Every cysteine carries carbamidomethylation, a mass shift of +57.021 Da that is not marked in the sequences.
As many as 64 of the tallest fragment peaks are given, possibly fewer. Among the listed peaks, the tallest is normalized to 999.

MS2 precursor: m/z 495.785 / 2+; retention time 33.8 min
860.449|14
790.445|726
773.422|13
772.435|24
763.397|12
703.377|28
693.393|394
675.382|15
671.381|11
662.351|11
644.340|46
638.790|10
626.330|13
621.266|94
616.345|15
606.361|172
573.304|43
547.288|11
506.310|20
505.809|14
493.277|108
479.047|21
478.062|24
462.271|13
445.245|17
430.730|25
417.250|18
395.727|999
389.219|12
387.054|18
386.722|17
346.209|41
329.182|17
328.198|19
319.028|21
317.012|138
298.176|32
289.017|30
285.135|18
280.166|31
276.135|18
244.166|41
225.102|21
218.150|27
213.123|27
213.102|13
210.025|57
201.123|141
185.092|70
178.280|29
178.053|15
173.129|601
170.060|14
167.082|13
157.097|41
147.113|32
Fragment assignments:
ion	m/z
y1	147.113
y2	218.150
y3	346.209
y4	493.277
y5	606.361
y6	693.393
y7	790.445
y7^2	395.727
b2	201.123
b3	298.176
b7	773.422
y3-H2O	328.198
y3-NH3	329.182
y6-H2O	675.382
y7-H2O	772.435
y7-H2O^2	386.722
b3-H2O	280.166
a2	173.129
internal PS-CO	157.097
internal PS-H2O	167.082
internal PS	185.092
internal FQ	276.135
internal LFQ	389.219
internal PSLF	445.245
internal PSLFQ	573.304
internal PSLFQA	644.340
Possible sequences: {"TVPSLFQAK": "almost certain"}
Modified residues: none; Chemical formula: C46H75N11O13; Monoisotopic mass: 989.5546 Da; Matched intensity: 82%; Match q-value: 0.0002; From protein: E3 ubiquitin-protein ligase TRAIP (TRAIP, Q9BWF2); Residues: 454-462; Observed mass: 989.555 Da

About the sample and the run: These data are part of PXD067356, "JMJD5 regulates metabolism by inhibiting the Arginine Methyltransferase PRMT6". The study's record names Homo sapiens and Mus musculus. Sample conditions: genotype: JMJD5 catalytically dead mutant. Proteolytic enzyme: trypsin. MS/MS on Orbitrap Fusion Lumos, fragmentation by HCD.